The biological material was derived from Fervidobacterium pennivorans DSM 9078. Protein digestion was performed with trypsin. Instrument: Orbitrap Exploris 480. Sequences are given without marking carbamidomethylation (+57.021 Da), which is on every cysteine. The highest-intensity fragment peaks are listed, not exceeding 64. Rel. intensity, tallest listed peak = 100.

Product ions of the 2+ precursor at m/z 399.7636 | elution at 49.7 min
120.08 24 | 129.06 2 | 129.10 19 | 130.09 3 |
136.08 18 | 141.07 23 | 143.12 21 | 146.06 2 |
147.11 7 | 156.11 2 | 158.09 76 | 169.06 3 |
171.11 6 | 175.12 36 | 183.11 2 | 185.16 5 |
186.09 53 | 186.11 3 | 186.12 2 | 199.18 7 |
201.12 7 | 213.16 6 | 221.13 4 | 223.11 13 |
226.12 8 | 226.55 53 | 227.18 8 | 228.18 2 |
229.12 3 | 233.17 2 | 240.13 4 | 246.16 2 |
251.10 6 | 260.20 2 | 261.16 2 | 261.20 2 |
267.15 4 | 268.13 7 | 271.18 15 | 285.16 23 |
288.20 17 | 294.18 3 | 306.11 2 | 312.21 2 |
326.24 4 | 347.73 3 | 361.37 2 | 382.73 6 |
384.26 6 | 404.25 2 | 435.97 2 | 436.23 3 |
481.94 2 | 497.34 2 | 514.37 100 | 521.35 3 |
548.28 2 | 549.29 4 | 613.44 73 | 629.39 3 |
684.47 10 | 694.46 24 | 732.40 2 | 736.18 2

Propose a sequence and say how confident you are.
1. NAVLILR (98%)

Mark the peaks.
514.37,y4
158.09,a2
613.44,y5
186.09,b2
175.12,y1
285.16,b3
143.12,int. AV-CO
288.20,y2
271.18,y2-NH3
684.47,y6
227.18,int. LI
199.18,int. LI-CO
268.13,b3-NH3
213.16,int. VL
384.26,y3-NH3
171.11,int. AV
185.16,int. VL-CO
267.15,b3-H2O
326.24,int. VLI
169.06,b2-NH3
497.34,y4-NH3

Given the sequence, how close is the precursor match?
m/z calculated: 399.7634. Resulting error: +0.4 ppm.